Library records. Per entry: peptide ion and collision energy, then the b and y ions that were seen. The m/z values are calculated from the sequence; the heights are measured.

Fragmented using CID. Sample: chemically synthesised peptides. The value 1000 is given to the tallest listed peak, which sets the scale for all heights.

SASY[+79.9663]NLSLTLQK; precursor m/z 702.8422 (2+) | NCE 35
246.108 → 10 <b3>;
275.171 → 80 <y2>;
388.255 → 180 <y3>;
489.138 → 940 <b4>;
602.387 → 320 <y5>;
603.181 → 140 <b5>;
623.808 → 1000 <y10^2+>;
659.326 → 40 <y11^2+>;
689.419 → 920 <y6>;
716.265 → 170 <b6>;
802.503 → 200 <y7>;
803.297 → 120 <b7>;
916.381 → 450 <b8>;
1017.429 → 90 <b9>;
1130.513 → 60 <b10>;
1159.576 → 120 <y9>;
1246.608 → 100 <y10>;
1258.572 → 120 <b11>

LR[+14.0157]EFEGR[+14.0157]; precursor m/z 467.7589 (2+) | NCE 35
189.135 → 120 <y1>;
246.156 → 850 <y2>;
284.208 → 50 <b2>;
345.184 → 10 <b5^2+>;
373.695 → 30 <b6^2+>;
375.199 → 90 <y3>;
411.217 → 90 <y6^2+>;
413.251 → 90 <b3>;
522.267 → 190 <y4>;
560.319 → 100 <b4>;
651.310 → 470 <y5>;
689.362 → 1000 <b5>;
746.383 → 310 <b6>

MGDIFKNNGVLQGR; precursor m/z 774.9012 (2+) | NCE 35
232.140 → 30 <y2>;
304.096 → 210 <b3>;
360.199 → 90 <y3>;
372.212 → 10 <y7^2+>;
417.180 → 50 <b4>;
429.233 → 10 <y8^2+>;
473.283 → 260 <y4>;
489.229 → 20 <b9^2+>;
493.281 → 70 <y9^2+>;
538.763 → 50 <b10^2+>;
564.249 → 120 <b5>;
566.815 → 280 <y10^2+>;
572.352 → 80 <y5>;
623.357 → 330 <y11^2+>;
629.373 → 240 <y6>;
659.335 → 50 <b12^2+>;
680.870 → 100 <y12^2+>;
687.845 → 30 <b13^2+>;
692.344 → 80 <b6>;
709.381 → 130 <y13^2+>;
743.416 → 460 <y7>;
806.387 → 70 <b7>;
857.459 → 1000 <y8>;
920.429 → 50 <b8>;
977.451 → 20 <b9>;
985.554 → 470 <y9>;
1076.519 → 90 <b10>;
1132.622 → 340 <y10>;
1189.603 → 50 <b11>;
1245.706 → 20 <y11>;
1317.662 → 70 <b12>;
1374.683 → 20 <b13>